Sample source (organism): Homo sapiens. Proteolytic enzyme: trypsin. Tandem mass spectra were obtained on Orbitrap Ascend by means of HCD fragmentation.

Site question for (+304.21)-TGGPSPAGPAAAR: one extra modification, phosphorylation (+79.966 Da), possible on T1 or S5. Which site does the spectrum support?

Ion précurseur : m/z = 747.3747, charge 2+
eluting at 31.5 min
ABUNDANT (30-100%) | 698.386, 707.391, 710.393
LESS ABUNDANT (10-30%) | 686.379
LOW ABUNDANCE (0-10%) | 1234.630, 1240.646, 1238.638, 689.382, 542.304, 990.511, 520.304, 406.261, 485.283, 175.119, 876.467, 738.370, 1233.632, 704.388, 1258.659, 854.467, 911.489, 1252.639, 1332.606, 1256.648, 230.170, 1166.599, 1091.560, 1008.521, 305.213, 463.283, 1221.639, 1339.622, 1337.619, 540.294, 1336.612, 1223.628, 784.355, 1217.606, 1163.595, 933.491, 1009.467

Localization to S5 is in line with b1 at 406.261, b2 at 463.283 and b3 at 520.304; localization to T1 is not. (+304.21)-TGGPS(+79.97)PAGPAAAR, with S5 as the site.

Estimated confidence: very strong, 99%
Peak identities:
| m/z | ion |
|---|---|
| 698.386 | p-H3PO4^2 |
| 710.393 | y8 |
| 686.379 | b5-H3PO4 |
| 542.304 | y6 |
| 990.511 | y12-H3PO4 |
| 520.304 | b3 |
| 406.261 | b1 |
| 485.283 | y5 |
| 175.119 | y1 |
| 876.467 | y10-H3PO4 |
| 738.370 | p-H2O^2 |
| 854.467 | b7-H3PO4 |
| 911.489 | b8-H3PO4 |
| 305.213 | intact tag |
| 463.283 | b2 |
| 784.355 | b5 |
| 933.491 | y11-H3PO4 |
| 1009.467 | b8 |